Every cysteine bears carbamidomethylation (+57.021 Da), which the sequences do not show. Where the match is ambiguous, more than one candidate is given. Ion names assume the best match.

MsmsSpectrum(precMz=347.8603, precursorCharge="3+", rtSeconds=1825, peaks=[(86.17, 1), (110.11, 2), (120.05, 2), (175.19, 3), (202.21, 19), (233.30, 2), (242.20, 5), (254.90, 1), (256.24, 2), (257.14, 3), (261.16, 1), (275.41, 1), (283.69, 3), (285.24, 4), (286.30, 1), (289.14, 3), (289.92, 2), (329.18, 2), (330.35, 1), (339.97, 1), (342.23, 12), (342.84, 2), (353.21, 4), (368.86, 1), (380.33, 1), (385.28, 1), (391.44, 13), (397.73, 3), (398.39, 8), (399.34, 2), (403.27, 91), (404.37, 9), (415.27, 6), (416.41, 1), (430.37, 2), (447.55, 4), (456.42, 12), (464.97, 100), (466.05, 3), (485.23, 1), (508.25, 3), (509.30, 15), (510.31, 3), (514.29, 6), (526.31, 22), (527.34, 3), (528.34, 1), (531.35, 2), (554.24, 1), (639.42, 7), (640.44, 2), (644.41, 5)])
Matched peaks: y1 = 175.19, y3 = 403.27, y3(2+) = 202.21, y4 = 531.35, y5 = 644.41, y6(2+) = 391.44, y7(2+) = 464.97, b3 = 398.39, b5 = 639.42, y2-NH3 = 289.14, y4-NH3 = 514.29, y7-NH3(2+) = 456.42, precursor-H2O(3+) = 342.23, b3 isotope = 399.34, y3 isotope = 404.37, b5 isotope = 640.44
Proposed peptides:
#1 IFHLQPMR, 50%
#2 LFHLQPMR, 50%
The sequence fits with Ile and with Leu.
Measured neutral mass: 1040.559 Da

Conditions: The sample was sourced from Arabidopsis thaliana. Sample conditions: material: recombinant phototropin2 protein; genotype: wild type Phot2. Protease: trypsin. The fragmentation method was CID, and the measurements were made on LTQ Orbitrap. Expect fragment mass errors of up to 0.5 m/z.